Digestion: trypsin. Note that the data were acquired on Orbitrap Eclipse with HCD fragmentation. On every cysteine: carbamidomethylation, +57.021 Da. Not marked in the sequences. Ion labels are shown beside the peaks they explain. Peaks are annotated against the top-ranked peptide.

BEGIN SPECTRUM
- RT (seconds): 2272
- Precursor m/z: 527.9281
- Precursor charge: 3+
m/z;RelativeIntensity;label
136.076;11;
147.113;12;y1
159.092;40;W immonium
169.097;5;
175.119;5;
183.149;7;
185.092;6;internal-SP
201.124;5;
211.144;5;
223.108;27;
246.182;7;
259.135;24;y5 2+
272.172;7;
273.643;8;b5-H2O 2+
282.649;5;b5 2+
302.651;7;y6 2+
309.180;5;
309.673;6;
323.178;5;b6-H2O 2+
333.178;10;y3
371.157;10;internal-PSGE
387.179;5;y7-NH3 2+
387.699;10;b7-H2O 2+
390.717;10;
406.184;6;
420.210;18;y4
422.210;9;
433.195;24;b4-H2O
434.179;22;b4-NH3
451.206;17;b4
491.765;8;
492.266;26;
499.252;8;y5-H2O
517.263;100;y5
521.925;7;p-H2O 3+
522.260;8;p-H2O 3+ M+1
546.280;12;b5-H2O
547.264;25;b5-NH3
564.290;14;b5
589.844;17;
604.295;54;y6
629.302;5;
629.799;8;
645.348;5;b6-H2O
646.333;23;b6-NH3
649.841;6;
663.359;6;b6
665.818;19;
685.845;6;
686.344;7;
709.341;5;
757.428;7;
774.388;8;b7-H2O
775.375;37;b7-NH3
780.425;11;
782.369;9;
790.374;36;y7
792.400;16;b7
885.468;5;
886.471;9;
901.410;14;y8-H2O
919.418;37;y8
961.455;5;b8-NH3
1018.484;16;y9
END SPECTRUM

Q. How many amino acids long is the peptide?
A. It contains 14 residues.

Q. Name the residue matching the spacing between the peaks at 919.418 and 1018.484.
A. Gap: 99.066 | Match: valine (V) | Residue mass: 99.068

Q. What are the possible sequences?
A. QNAHIVEWSPSGEK
How sure: 0.99

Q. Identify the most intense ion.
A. m/z 517.263 is due to y5, that is, the last 5 residues (PSGEK), charge 1+.

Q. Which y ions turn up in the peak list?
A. y1, y3, y4, y5, y6, y7, y8 and y9.

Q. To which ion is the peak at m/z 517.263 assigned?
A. The peak at m/z 517.263 comes from y5, that is, the last 5 residues (PSGEK), charge 1+.

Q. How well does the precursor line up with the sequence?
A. Referenced to the computed m/z of 527.9267, the error is +2.6 ppm.